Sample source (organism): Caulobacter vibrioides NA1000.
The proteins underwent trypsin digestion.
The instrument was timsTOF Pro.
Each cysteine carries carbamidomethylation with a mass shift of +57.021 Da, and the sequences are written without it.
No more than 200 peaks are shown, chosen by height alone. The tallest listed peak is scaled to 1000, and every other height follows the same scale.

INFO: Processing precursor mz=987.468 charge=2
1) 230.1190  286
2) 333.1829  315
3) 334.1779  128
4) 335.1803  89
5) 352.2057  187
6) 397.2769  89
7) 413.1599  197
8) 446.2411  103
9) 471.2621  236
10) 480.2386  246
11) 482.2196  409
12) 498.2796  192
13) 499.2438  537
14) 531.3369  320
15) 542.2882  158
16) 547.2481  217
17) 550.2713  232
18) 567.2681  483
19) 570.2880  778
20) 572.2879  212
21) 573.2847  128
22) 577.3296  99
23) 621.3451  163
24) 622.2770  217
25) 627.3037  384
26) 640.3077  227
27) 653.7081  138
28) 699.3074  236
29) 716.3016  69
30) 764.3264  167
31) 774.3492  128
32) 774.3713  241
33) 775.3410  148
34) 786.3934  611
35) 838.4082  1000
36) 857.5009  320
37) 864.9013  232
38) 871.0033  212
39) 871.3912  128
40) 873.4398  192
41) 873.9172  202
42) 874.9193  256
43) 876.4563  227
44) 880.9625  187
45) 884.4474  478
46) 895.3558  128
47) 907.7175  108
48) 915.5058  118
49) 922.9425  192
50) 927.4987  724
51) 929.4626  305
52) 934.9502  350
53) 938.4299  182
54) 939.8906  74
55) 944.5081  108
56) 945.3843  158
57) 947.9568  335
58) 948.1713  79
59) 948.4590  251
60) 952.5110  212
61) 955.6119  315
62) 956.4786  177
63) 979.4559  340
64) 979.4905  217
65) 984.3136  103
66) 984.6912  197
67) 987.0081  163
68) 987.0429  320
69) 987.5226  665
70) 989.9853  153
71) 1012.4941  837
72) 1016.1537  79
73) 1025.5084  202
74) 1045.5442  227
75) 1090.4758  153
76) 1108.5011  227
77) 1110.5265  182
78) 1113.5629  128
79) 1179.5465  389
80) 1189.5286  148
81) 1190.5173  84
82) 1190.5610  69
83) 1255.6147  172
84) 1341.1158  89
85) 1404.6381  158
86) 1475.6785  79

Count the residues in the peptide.
A total of 20 residues.

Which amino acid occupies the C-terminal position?
K (lysine).

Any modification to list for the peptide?
Yes, the peptide carries oxidation on M8.

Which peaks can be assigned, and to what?
y(3) = 333.18, y(4) = 480.24, y(5) = 567.27, y(8) = 884.45, y(10) = 1012.49, y(11) = 1113.56, y(14) = 1404.64, y(15) = 1475.68, b(5) = 499.24, b(6) = 570.29, b(7) = 627.30, b(8) = 774.35, b(12) = 1090.48, b(13) = 1189.53, y(18)-NH3^2+ = 864.90, b(5)-NH3 = 482.22, b(10)-NH3 = 945.38, a(6) = 542.29

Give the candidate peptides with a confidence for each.
DIAQAAGM[+15.9949]STGAVFASFADK - 99%

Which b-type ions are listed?
b5, b6, b7, b8, b12 and b13.

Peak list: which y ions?
y3, y4, y5, y8, y10, y11, y14 and y15.

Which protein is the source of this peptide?
TetR family transcriptional regulator (CCNA_00769, A0A0H3C4K4), residues 52 to 71.

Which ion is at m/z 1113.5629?
Identity of m/z 1113.5629: y(11) - the last 11 residues (TGAVFASFADK), charge 1+.